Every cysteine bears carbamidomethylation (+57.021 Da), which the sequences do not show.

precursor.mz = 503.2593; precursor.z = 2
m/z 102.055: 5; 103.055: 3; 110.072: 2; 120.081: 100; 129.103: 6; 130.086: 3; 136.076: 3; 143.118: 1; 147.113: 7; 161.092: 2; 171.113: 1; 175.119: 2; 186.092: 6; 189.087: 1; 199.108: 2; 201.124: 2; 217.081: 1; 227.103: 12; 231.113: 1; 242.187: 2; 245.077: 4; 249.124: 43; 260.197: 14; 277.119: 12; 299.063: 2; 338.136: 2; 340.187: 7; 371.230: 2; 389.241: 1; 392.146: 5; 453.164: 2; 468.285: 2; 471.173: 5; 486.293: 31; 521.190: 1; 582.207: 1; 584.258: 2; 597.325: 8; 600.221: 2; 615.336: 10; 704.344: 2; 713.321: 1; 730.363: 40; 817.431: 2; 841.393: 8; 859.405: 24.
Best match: TSAEDILEK (prob. 50%) or TSLLAEEDK (prob. 5%) or other (prob. 45%)
The evidence is split between these peptides.
Measured neutral mass: 1004.504 Da
Fragment annotation (best match): 102.055 -> E immonium, 129.103 -> y1-H2O, 130.086 -> y1-NH3, 147.113 -> y1, 161.092 -> a2, 189.087 -> b2, 371.230 -> y3-H2O, 389.241 -> y3, 730.363 -> b7, 817.431 -> y7, 841.393 -> b8-H2O, 859.405 -> b8

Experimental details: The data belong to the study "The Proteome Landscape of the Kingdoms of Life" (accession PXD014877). A survey of the proteomes of about 100 taxonomically diverse organisms from all kingdoms of life (bacteria, archaea, protists, fungi, plants, animals), measured with one standardized workflow using a microstructured chromatography column. Eukaryotic digests were split into 8 high-pH reversed-phase fractions, while prokaryotes were measured as single runs. The data are used to compare proteome composition across species and to train peptide property prediction. Automated in-StageTip (PreOmics iST) lysis, reduction and alkylation at 95 °C, trypsin/LysC digestion; eukaryotic peptides fractionated into 8 high-pH reversed-phase fractions; nanoLC on uPAC micropillar columns, label-free DDA on Q Exactive HF-X. Sample conditions: organism: Gallus gallus; fraction: high-pH fraction 7. The enzyme used for digestion was trypsin. Frag. method: HCD.